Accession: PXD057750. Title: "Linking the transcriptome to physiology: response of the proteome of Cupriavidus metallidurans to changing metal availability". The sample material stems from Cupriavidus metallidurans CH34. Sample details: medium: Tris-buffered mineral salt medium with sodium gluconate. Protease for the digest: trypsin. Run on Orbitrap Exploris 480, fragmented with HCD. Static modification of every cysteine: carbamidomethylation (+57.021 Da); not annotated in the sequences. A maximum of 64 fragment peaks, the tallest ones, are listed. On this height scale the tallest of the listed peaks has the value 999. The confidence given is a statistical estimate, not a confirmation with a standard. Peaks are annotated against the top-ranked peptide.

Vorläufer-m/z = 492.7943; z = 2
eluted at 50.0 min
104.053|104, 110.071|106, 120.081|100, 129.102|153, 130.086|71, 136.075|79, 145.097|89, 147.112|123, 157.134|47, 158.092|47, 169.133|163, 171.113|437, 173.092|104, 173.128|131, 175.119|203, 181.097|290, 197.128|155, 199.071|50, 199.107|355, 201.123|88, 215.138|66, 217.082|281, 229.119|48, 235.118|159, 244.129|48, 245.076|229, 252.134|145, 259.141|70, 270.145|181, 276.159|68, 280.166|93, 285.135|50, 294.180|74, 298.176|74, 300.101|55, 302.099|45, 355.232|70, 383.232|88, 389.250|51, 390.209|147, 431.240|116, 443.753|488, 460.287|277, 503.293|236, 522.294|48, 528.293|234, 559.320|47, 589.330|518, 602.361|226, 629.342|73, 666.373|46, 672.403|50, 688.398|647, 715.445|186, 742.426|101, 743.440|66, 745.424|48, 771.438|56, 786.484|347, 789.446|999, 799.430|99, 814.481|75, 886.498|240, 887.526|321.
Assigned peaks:
- 175.119: y1
- 390.209: y4
- 503.293: y5
- 602.361: y6
- 715.445: y7
- 786.484: y8
- 887.526: y9
- 199.107: b2
- 270.145: b3
- 383.232: b4
- 158.092: y1-NH3
- 181.097: b2-H2O
- 252.134: b3-H2O
- 171.113: a2
- 355.232: a4
Ranked matches:
- PTALVLGASR (very strong)
Elemental formula: C43H77N13O13; Theoretical neutral mass: 983.5764 Da; Mass error: -2.4 ppm; Protein's organism: Cupriavidus metallidurans; Stretches of unproven order: G7-S9
Probably co-isolated: VPTVEAITR (2+, m/z 493.29): b2 197.128, b3 298.176, y3 389.250, y4 460.287, y5 589.330, y6 688.398, y7 789.446, y8 886.498